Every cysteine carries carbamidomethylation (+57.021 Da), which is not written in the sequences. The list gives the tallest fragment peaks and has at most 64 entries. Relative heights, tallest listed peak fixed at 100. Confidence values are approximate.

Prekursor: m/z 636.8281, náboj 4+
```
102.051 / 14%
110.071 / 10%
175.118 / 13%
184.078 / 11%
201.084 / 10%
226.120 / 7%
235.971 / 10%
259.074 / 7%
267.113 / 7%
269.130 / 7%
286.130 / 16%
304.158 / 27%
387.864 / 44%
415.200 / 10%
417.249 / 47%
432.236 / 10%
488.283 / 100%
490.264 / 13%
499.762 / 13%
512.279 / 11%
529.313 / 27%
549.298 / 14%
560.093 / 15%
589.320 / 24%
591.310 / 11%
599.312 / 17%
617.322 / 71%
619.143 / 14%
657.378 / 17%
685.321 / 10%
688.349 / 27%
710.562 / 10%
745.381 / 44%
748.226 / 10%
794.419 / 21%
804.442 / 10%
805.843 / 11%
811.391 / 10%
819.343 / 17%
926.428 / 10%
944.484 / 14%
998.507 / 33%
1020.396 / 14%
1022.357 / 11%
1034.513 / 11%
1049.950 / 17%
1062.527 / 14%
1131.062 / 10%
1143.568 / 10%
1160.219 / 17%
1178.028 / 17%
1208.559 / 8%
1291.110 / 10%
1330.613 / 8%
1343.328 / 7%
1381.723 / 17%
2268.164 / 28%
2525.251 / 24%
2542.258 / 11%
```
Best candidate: LYERLEEETGQVVGFHQPGSIR (confidence 90%)
Molecular formula: C112H174N32O36; Calculated mass: 2543.2769 Da; Error: +2.5 ppm; Backbone bonds with an ion: 9 of 21; Protein: Dimethylglycine dehydrogenase, mitochondrial (Dmgdh, Q9DBT9); Position in protein: 108-129
Fragment ions:
110.071: Imm-H
175.118: y1
499.762: y9^2
512.279: y5-NH3
529.313: y5
549.298: y10^2
657.378: y6
794.419: y7
944.484: b16^2
998.507: y9
1034.513: a8
1062.527: b8
1330.613: b11-H2O
1381.723: y13
2268.164: y20

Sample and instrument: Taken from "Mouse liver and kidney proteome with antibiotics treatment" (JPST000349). Origin (species): Mus musculus. The peptides come from proteins digested with trypsin. Recorded on TripleTOF 5600.